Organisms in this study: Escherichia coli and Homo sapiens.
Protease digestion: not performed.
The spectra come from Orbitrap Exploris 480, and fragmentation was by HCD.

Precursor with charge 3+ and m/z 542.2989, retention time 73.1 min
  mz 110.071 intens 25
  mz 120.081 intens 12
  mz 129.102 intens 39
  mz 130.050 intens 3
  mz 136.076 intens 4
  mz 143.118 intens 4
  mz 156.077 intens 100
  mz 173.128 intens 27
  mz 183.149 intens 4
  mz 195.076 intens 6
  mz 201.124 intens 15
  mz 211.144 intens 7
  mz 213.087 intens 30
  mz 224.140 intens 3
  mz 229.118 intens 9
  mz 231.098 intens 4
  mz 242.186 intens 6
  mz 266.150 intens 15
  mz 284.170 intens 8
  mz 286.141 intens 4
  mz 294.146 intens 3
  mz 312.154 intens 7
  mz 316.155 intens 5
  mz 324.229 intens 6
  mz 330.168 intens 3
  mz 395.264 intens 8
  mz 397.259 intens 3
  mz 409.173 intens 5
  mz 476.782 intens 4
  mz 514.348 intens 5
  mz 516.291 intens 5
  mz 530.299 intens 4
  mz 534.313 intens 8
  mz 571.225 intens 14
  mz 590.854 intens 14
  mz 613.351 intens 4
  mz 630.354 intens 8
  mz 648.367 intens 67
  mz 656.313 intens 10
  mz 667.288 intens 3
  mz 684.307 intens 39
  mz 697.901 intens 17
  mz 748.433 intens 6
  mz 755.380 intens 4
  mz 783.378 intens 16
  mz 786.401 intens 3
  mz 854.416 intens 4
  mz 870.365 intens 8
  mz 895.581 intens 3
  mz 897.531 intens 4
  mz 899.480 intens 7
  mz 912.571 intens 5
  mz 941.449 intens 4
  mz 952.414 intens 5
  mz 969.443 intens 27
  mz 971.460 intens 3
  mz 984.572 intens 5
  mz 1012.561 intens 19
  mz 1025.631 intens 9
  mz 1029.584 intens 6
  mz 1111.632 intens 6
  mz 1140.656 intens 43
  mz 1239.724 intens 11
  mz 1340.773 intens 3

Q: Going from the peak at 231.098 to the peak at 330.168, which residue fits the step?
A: Subtraction gives 99.070, which matches the residue mass of valine (V) (99.068).

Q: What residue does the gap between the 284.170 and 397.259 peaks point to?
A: Gap: 113.089 | Match: leucine or isoleucine (L/I) | Residue mass: 113.084

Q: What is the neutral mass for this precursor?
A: In daltons, 1623.875, from (m/z − 1.00728) × 3.

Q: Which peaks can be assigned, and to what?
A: 156.077 y1, 284.170 y2, 397.259 y3, 613.351 y5, 534.313 y10++, 590.854 y11++, 648.367 y12++, 697.901 y13++, 748.433 y14++, 130.050 b1, 231.098 b2, 330.168 b3, 1012.561 b10, 213.087 b2-H2O, 312.154 b3-H2O, 173.128 internal TV-CO, 201.124 internal TV, 229.118 internal DL, 242.186 internal LK, 110.071 Imm-H

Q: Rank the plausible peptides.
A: [Acetyl]-STVDLARVGACILKH (prob. 0.99)

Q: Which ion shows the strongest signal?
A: At m/z 156.077: y1, corresponding to the last residue (H), charge 1+.

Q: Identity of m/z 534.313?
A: The signal at m/z 534.313 is annotated y10++: the last 10 residues (ARVGACILKH), charge 2+.

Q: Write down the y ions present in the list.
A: y1, y2, y3, y5, y10, y11, y12, y13 and y14.